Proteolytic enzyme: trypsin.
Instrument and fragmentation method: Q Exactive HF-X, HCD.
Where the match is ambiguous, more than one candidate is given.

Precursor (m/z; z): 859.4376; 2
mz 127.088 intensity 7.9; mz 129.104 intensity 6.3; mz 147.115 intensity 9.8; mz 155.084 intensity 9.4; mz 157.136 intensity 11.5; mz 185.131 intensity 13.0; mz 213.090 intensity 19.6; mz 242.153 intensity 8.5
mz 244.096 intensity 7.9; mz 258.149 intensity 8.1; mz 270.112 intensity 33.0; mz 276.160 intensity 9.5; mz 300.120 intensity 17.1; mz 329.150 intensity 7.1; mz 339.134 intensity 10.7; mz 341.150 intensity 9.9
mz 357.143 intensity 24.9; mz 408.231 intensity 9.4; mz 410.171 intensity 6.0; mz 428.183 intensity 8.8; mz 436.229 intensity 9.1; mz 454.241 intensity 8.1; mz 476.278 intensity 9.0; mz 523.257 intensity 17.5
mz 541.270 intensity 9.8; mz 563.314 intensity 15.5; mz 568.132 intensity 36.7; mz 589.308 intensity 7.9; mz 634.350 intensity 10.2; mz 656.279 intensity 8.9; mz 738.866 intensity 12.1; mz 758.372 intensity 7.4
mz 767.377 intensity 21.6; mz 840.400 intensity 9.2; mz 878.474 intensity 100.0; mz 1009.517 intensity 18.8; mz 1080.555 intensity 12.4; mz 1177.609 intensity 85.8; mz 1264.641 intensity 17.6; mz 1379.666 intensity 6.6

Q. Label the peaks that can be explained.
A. 878.47 = y8, 1177.61 = y11, 270.11 = int(GPD), 357.14 = int(GPDS), 767.38 = y15^2, 213.09 = int(PD), 1009.52 = y9, 1264.64 = y12, 523.26 = b6-H2O, 563.31 = y5, 185.13 = b2, 1080.56 = y10, 738.87 = y14^2, 157.14 = a2, 634.35 = y6, 341.15 = int(AGPD), 541.27 = b6, 147.12 = y1, 276.16 = y2, 155.08 = int(GP), 840.40 = b9, 436.23 = b5-H2O, 476.28 = y4, 242.15 = b3, 258.15 = y2-H2O, 127.09 = int(GP-CO), 589.31 = y11^2, 758.37 = y15-H2O^2, 1379.67 = y13, 129.10 = y1-H2O

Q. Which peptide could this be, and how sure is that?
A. LAGPDSPAMPFASSIEK, high, 99%

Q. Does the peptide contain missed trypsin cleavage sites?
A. Missed cleavages: none.

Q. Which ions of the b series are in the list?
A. b2, b3, b6 and b9.